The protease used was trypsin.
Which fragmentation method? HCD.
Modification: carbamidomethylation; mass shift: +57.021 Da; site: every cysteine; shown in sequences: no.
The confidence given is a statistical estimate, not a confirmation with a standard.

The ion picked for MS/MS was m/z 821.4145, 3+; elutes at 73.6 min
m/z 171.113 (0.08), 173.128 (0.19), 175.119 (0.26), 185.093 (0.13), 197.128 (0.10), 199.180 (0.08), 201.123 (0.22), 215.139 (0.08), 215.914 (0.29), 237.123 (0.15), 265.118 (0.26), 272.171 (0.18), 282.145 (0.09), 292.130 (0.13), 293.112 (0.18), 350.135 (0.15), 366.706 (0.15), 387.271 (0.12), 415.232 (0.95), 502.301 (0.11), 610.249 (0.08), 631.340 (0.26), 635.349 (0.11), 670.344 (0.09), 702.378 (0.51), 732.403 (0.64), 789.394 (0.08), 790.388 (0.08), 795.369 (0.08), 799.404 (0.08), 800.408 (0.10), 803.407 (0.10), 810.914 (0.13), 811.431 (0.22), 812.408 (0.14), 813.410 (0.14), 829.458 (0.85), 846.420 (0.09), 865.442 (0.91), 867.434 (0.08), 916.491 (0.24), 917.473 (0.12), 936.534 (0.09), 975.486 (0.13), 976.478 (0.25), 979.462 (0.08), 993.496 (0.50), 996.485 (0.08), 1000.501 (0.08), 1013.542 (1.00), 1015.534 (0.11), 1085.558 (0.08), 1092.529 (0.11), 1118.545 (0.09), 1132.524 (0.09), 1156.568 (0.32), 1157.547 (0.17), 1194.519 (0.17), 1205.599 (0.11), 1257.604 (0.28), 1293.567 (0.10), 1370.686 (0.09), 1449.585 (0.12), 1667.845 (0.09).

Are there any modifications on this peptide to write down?
Yes. Modification list: oxidation on M5.

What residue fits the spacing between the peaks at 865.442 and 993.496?
With a residue mass of 128.059, glutamine (Q) matches the gap of 128.054.

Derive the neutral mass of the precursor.
Computed: 2461.222 Da. Method: (m/z − 1.00728) × 3.

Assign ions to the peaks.
175.119 is y1, 387.271 is y3, 502.301 is y4, 631.340 is y5, 702.378 is y6, 865.442 is y7, 993.496 is y8, 1156.568 is y9, 1257.604 is y10, 1370.686 is y11, 1667.845 is y14, 1000.501 is y17^2, 1085.558 is y19^2, 293.112 is b2, 350.135 is b3, 610.249 is b5, 795.369 is b7, 979.462 is b9, 1092.529 is b10, 799.404 is b14^2, 975.486 is y8-H2O, 976.478 is y8-NH3, 790.388 is b14-H2O^2, 265.118 is a2

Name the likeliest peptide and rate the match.
YEGLM[Oxidation]GKPSILTYQYAEDVIR, 0.99

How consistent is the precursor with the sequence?
The expected m/z is 821.4139, making the error +0.7 ppm.

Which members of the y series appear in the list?
y1, y3, y4, y5, y6, y7, y8, y9, y10, y11, y14, y17 and y19.

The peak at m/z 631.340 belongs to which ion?
m/z 631.340 corresponds to y5, i.e. the last 5 residues (EDVIR), charge 1+.